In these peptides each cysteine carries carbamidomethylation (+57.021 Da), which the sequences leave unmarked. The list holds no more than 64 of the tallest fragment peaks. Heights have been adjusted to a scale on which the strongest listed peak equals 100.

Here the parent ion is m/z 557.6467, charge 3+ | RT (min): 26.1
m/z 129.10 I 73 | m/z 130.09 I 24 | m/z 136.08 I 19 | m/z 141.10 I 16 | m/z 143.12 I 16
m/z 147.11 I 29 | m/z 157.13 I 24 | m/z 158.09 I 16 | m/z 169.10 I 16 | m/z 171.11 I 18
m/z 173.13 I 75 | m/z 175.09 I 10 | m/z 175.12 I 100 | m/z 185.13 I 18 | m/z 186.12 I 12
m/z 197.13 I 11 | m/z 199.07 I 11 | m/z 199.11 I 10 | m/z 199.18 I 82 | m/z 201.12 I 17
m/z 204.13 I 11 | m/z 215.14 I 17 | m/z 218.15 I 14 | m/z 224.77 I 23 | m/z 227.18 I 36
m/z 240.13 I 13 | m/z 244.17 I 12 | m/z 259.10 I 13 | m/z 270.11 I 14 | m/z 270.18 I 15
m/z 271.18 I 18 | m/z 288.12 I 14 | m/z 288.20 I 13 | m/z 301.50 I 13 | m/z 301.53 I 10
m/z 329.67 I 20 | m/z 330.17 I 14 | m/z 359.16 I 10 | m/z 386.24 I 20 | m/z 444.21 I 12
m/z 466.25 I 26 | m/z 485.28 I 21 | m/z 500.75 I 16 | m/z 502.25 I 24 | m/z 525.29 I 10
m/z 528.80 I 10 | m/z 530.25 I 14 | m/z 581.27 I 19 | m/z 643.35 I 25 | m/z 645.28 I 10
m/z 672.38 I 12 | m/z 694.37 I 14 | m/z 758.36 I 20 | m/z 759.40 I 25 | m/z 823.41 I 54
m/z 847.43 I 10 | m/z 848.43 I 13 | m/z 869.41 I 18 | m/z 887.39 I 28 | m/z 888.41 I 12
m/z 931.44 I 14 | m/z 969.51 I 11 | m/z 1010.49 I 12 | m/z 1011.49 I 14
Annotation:
| m/z | ion |
|---|---|
| 147.11 | y1+ |
| 218.15 | y2+ |
| 386.24 | y4+ |
| 329.67 | b5++ |
| 528.80 | b9++ |
| 643.35 | b11++ |
| 129.10 | y1-H2O+ |
| 130.09 | y1-NH3+ |
| 201.12 | y2-NH3+ |
| 271.18 | y3-H2O+ |
| 525.29 | b4-H2O+ |
Shortlist:
1. RRETDLALTTQPAAK - good, 90%
Calculated mass: 1669.9111 Da
Precursor mass error: +4.3 ppm
Explained intensity: 19%
Cleavages seen: 5 of 14
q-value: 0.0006
Precursor neutral mass: 1669.918 Da
Stretches of unproven order: R1-D5, L6-T9, T10-Q11, P12-A13

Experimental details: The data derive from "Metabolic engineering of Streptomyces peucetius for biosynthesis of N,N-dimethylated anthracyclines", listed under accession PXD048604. Taxonomy: Streptomyces peucetius subsp. caesius. The protease used was trypsin. The instrument in this experiment was Q Exactive HF; ions were fragmented by HCD.